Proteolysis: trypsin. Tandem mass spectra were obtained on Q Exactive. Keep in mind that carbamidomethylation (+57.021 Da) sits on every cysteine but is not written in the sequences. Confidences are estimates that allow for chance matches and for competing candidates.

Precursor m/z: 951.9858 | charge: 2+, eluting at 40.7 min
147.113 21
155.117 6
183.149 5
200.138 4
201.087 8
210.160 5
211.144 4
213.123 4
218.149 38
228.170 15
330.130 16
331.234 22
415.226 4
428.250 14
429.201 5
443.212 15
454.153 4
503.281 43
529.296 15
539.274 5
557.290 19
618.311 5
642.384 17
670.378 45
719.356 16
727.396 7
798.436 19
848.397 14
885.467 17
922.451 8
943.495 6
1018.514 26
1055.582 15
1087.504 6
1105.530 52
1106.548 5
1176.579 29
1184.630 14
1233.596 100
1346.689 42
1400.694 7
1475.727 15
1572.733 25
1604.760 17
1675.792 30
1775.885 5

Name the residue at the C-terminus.
Lysine (K).

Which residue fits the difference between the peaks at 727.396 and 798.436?
Gap 71.040: alanine (A), residue mass 71.037.

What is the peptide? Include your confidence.
KVAEEIGASGIETDGDIAK
P(correct): 0.99
Other possibilities: none

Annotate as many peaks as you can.
147.113: y1
200.138: y2-H2O
201.087: int. AE
210.160: b2-H2O
211.144: b2-NH3
218.149: y2
228.170: b2
330.130: int. AEE
331.234: y3
428.250: b4
429.201: int. VAEE
443.212: int. AEEI
503.281: y5
529.296: a5
539.274: b5-H2O
557.290: b5
618.311: y6
642.384: a6
670.378: b6
719.356: y7
727.396: b7
798.436: b8
848.397: y8
885.467: b9
1018.514: y10
1055.582: b11
1105.530: y11
1176.579: y12
1184.630: b12
1233.596: y13
1346.689: y14
1400.694: b14
1475.727: y15
1572.733: b16
1604.760: y16
1675.792: y17

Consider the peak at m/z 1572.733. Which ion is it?
That's b16 at m/z 1572.733, in other words the first 16 residues (KVAEEIGASGIETDGD), charge 1+.

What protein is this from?
Aspartokinase (MXAN_3466, Q1D6R0), residues 323 to 341.

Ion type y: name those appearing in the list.
y1, y2, y3, y5, y6, y7, y8, y10, y11, y12, y13, y14, y15, y16 and y17.

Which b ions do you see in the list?
b2, b4, b5, b6, b7, b8, b9, b11, b12, b14 and b16.